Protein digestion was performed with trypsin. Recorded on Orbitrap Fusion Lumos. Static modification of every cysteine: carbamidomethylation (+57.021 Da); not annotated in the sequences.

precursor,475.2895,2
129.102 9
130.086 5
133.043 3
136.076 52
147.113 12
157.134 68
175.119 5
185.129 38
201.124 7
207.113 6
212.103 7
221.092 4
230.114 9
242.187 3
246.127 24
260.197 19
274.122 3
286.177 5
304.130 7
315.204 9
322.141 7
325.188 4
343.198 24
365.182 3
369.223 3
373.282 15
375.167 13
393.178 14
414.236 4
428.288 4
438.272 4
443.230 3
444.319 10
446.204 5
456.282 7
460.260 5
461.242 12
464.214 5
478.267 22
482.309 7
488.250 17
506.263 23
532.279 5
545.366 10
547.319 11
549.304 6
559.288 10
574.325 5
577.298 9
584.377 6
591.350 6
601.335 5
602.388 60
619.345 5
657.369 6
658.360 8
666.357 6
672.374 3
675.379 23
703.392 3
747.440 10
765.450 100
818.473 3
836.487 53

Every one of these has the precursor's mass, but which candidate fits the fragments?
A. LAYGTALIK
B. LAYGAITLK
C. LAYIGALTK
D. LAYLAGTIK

It's A: LAYGTALIK. b and y ions with a match: 11 for A, 7 for B, 5 for C and 6 for D.

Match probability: 0.99
Explained peaks: 129.102 y1-18; 130.086 y1-17; 136.076 imm. Y; 147.113 y1; 157.134 a2; 185.129 b2; 212.103 internal-GTA-18; 221.092 internal-YG; 230.114 internal-GTA; 242.187 y2-18; 260.197 y2; 286.177 internal-TAL; 304.130 internal-YGT-18; 322.141 internal-YGT; 343.198 internal-GTAL; 373.282 y3; 393.178 internal-AYGT; 444.319 y4; 478.267 a5; 488.250 b5-18; 506.263 b5; 545.366 y5; 549.304 a6; 559.288 b6-18; 577.298 b6; 584.377 y6-18; 602.388 y6; 672.374 b7-18; 747.440 y7-18; 765.450 y7; 818.473 y8-18; 836.487 y8